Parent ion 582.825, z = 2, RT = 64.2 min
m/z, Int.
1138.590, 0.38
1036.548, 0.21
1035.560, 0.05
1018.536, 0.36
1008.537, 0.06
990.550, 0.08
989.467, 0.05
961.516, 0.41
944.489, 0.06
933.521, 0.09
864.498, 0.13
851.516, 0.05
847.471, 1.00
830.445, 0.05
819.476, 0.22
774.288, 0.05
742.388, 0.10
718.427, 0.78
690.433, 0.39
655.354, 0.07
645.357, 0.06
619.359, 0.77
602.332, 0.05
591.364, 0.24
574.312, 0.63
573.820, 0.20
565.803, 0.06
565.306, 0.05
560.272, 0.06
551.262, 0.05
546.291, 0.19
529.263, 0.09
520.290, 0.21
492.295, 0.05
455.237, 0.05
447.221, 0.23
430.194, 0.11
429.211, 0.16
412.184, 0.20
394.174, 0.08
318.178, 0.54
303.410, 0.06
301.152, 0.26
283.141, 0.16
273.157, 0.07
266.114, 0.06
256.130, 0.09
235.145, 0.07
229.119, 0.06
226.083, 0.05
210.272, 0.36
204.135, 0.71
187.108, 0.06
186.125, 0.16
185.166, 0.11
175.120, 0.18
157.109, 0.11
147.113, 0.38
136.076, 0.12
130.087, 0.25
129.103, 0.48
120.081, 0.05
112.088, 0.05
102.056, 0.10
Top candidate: RYSLVVENGK
Confidence in the match: very strong, 99%
Other candidates: -
Calculated monoisotopic mass: 1163.6299 Da
Share of listed intensity explained: 76%
Backbone bonds with an ion: 7 of 9
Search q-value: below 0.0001
From protein: Peroxiredoxin-5 (Prx5, Q960M4)
Residues: 157-166
Organism: Drosophila melanogaster
Order not shown by the fragments: Y2-L4
Peak assignments:
| m/z | ion |
|---|---|
| 847.471 | b7 |
| 718.427 | b6 |
| 619.359 | b5 |
| 204.135 | y2 |
| 574.312 | p-NH3++ |
| 318.178 | y3 |
| 129.103 | y1-H2O |
| 961.516 | b8 |
| 690.433 | a6 |
| 147.113 | y1 |
| 1018.536 | b9 |
| 301.152 | y3-NH3 |
| 130.087 | y1-NH3 |
| 591.364 | a5 |
| 447.221 | y4 |
| 819.476 | a7 |
| 520.290 | b4 |
| 573.820 | p-H2O++ |
| 546.291 | y5 |
| 186.125 | y2-H2O |
| 429.211 | y4-H2O |
| 136.076 | Imm-Y |
| 430.194 | y4-NH3 |
| 102.056 | Imm-E |
| 529.263 | y5-NH3 |
| 933.521 | a8 |
| 645.357 | y6 |
| 944.489 | b8-NH3 |
| 187.108 | y2-NH3 |
| 1008.537 | y9 |
| 229.119 | int VE |
| 112.088 | Imm-R-NH3 |
| 602.332 | b5-NH3 |
| 830.445 | b7-NH3 |
| 492.295 | a4 |

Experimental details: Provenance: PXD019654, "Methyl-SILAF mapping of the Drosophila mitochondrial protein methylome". The material is from Drosophila melanogaster. Proteolysis: trypsin. Ion dissociation was performed by HCD.